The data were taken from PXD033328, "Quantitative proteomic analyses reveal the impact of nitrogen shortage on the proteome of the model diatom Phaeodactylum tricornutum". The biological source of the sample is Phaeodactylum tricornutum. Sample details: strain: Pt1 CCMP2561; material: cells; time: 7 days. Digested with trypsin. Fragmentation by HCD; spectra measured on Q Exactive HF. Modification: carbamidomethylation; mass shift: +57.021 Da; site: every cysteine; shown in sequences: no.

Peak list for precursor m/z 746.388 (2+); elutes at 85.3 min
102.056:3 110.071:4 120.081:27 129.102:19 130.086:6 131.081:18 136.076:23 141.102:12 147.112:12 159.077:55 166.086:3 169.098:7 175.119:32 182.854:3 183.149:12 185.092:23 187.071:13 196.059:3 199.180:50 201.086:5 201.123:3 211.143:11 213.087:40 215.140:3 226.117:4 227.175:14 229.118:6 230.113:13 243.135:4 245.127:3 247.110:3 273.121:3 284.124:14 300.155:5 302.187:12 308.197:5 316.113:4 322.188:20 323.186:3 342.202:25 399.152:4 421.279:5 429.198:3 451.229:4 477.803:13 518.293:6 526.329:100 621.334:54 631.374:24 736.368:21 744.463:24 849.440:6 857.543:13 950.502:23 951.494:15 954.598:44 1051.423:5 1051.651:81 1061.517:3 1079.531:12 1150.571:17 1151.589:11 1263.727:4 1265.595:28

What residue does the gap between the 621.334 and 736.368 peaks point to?
Gap of 115.034 observed, consistent with residue mass 115.027 for aspartate (D).

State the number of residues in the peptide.
The peptide has 13 residues.

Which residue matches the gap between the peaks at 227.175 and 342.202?
Taking the difference yields 115.027, in agreement with aspartate (D), residue mass 115.027.

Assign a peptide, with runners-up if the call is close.
LLDAETIDGLEFR (99%)

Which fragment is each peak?
102.056 immonium E, 120.081 immonium F, 175.119 y1, 199.180 a2, 227.175 b2, 300.155 internal LDA, 316.113 internal DAE, 322.188 y2, 342.202 b3, 429.198 internal LDAE, 451.229 y3, 621.334 y5, 736.368 y6, 849.440 y7, 950.502 y8, 1061.517 y9-H2O, 1079.531 y9, 1150.571 y10, 1265.595 y11
Further peaks fit a co-eluting peptide: SAAPDPPLILTLER/2 at m/z 746.92, with 159.077 b2, 230.113 b3, 518.293 y4, 631.374 y5, 744.463 y6, 857.543 y7, 954.598 y8, 1051.651 y9, 1263.727 y11